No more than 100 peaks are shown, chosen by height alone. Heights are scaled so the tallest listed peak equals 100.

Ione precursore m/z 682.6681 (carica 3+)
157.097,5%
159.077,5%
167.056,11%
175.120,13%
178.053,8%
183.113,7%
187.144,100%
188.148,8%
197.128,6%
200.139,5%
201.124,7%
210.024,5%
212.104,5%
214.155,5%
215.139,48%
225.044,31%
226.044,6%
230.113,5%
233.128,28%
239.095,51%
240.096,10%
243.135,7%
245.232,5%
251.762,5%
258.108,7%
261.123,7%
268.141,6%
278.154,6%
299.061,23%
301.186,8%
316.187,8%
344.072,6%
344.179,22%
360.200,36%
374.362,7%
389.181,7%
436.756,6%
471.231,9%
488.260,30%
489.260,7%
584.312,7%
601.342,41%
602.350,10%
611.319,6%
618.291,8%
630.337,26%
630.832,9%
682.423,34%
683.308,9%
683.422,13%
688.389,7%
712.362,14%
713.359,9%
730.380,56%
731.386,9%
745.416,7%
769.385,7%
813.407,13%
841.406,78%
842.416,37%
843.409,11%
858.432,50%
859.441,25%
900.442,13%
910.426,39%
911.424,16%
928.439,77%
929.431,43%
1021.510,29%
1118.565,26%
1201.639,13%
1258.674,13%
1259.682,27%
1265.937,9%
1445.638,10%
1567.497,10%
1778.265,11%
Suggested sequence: (-17.03)-QRITETESPYQELQGQR (very strong, 99%)
Chemical formula: C86H136N26O32 | Mass error: +0.5 ppm | Bonds covered: 12 of 16 | Protein: TYRO protein tyrosine kinase-binding protein (TYROBP, O43914) | Protein positions: 82-98 | Species: Homo sapiens | Neutral mass: 2044.982 Da | Stretches of unproven order: Q1-R2, I3-E5, G15-Q16
Fragment ions: 175.120 -> y1, 360.200 -> y3, 488.260 -> y4, 601.342 -> y5, 730.380 -> y6, 858.432 -> y7, 1021.510 -> y8, 1118.565 -> y9, 268.141 -> b2, 611.319 -> b5, 712.362 -> b6, 841.406 -> b7, 928.439 -> b8, 1445.638 -> b12, 471.231 -> y4-NH3, 584.312 -> y5-NH3, 233.128 -> b4-NH3++, 910.426 -> b8-H2O, 813.407 -> a7, 900.442 -> a8, 187.144 -> internal-IT-CO, 197.128 -> internal-IT-H2O, 215.139 -> internal-IT, 230.113 -> internal-QE-CO, 240.096 -> internal-QE-H2O, 243.135 -> internal-EL, 258.108 -> internal-QE, 261.123 -> internal-PY, 344.179 -> internal-ITE, 389.181 -> internal-PYQ, 188.148 -> internal-IT-CO isotope, 489.260 -> y4 isotope, 602.350 -> y5 isotope, 713.359 -> b6 isotope, 731.386 -> y6 isotope, 842.416 -> b7 isotope, 859.441 -> y7 isotope, 911.424 -> b8-H2O isotope

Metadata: Sampled organism(s): Homo sapiens. Conditions of this sample: material: extracellular vesicles from monocyte-derived macrophages. Cleavage enzyme: trypsin. The experiment used HCD for fragmentation.